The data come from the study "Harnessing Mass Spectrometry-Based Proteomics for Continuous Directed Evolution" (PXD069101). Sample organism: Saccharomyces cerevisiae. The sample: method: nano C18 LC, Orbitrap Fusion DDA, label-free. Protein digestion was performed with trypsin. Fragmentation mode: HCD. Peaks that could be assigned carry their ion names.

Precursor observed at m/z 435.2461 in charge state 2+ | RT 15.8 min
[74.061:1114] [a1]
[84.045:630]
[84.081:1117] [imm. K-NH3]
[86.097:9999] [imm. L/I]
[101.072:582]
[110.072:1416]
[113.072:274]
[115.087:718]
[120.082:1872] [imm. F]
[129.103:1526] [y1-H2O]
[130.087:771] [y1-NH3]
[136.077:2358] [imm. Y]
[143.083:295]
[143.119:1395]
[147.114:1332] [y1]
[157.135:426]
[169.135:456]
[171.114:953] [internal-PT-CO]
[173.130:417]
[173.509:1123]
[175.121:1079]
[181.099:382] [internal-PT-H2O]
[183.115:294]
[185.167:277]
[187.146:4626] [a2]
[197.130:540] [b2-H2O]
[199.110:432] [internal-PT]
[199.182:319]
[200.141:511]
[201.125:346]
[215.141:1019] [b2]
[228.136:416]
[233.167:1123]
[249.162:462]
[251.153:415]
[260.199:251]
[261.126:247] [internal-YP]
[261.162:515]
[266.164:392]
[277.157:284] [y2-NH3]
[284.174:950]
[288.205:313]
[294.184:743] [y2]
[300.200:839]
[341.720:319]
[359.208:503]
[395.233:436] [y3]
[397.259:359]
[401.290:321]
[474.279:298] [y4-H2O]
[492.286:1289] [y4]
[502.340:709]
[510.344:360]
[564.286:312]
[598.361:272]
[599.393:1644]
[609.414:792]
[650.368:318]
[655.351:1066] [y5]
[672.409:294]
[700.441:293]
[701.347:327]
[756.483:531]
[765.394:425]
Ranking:
1) TLYPTFK	0.99
PTMs: none
Molecular formula: C43H64N8O11
Error: +9.4 ppm
Intensity explained: 57%
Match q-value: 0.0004
Protein: Casein kinase II subunit alpha' (CKA2, P19454)
Protein positions: 134-140
Order taken from the database: T1-L2